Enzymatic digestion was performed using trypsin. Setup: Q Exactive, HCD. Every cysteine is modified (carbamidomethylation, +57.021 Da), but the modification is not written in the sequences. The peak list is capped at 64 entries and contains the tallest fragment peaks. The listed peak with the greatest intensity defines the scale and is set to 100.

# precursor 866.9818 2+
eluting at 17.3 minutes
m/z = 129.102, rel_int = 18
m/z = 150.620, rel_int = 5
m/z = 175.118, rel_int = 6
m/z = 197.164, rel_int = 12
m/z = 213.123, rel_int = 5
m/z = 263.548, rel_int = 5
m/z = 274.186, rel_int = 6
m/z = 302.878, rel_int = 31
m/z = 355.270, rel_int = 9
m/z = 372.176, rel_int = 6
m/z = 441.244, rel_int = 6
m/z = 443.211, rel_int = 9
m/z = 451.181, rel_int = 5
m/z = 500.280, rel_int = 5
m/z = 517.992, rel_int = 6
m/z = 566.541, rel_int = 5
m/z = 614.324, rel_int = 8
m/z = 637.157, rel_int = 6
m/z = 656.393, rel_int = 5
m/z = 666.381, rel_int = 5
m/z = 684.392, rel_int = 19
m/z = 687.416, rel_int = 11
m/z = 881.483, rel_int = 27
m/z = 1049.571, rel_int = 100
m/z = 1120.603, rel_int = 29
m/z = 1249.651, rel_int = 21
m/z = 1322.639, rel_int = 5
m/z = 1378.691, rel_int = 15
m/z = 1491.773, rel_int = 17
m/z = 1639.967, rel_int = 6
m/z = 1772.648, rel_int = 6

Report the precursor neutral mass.
Mass (neutral) 1731.949 Da, computed as (m/z − 1.00728) × 2.

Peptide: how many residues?
16 residues in total.

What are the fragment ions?
175.118 [y1] | 274.186 [y2] | 500.280 [y4] | 614.324 [y5] | 881.483 [y8] | 441.244 [y8(2+)] | 1049.571 [y10] | 1120.603 [y11] | 1249.651 [y12] | 1378.691 [y13] | 1491.773 [y14] | 355.270 [b3] | 684.392 [b6] | 666.381 [b6-H2O] | 656.393 [a6] | 372.176 [internal-IEE] | 443.211 [internal-IEEA]

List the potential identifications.
KIIEEAPAPGINPEVR - 99%